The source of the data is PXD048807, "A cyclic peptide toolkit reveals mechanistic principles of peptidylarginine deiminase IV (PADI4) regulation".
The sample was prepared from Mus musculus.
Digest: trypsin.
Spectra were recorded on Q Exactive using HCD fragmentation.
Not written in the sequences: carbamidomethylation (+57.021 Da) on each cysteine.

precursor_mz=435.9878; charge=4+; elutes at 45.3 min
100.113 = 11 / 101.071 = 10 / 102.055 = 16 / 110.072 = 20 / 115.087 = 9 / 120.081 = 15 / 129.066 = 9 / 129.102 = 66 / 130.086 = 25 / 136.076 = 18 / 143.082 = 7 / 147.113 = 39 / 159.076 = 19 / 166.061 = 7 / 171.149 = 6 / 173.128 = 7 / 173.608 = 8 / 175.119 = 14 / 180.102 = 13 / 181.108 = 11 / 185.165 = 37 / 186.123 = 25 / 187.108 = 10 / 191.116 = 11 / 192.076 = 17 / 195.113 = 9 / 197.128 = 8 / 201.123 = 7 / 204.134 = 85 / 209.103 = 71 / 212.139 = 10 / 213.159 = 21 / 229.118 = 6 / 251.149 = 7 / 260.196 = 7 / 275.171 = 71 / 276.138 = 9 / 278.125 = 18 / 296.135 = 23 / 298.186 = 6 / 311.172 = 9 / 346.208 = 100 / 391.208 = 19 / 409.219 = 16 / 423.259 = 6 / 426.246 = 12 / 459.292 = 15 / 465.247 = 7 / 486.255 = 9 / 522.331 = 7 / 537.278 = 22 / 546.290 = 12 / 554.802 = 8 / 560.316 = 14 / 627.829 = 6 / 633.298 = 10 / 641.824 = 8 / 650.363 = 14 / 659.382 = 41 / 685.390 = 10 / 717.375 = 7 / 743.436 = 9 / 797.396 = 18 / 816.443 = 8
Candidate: AHSIQIM(+15.99)KVEEIAAGK
Est. probability: 0.99
PTMs: oxidation on M7
Molecular formula: C75H129N21O24S
Theoretical neutral mass: 1739.9240 Da
Share of listed intensity explained: 68%
Bonds covered: 13 of 15
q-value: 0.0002
Precursor neutral mass: 1739.922 Da
Order not shown by the fragments: A1-H2
Peak identities: 101.071 is immonium Q, 102.055 is immonium E, 110.072 is immonium H, 115.087 is internal-AA-CO, 129.066 is internal-AG, 129.102 is y(1)-H2O, 130.086 is y(1)-NH3, 143.082 is internal-AA, 147.113 is y(1), 173.128 is internal-SI-CO, 173.608 is y(4)(2+), 181.108 is a(2), 186.123 is y(2)-H2O, 187.108 is y(2)-NH3, 201.123 is internal-SI, 204.134 is y(2), 209.103 is b(2), 229.118 is internal-VE, 275.171 is y(3), 276.138 is internal-M(+15.99)K, 278.125 is b(3)-H2O, 296.135 is b(3), 346.208 is y(4), 391.208 is b(4)-H2O, 409.219 is b(4), 459.292 is y(5), 486.255 is internal-KVEE, 537.278 is b(5), 546.290 is y(10)(2+), 641.824 is b(11)(2+), 650.363 is b(6), 717.375 is y(7), 797.396 is b(7), 816.443 is y(8)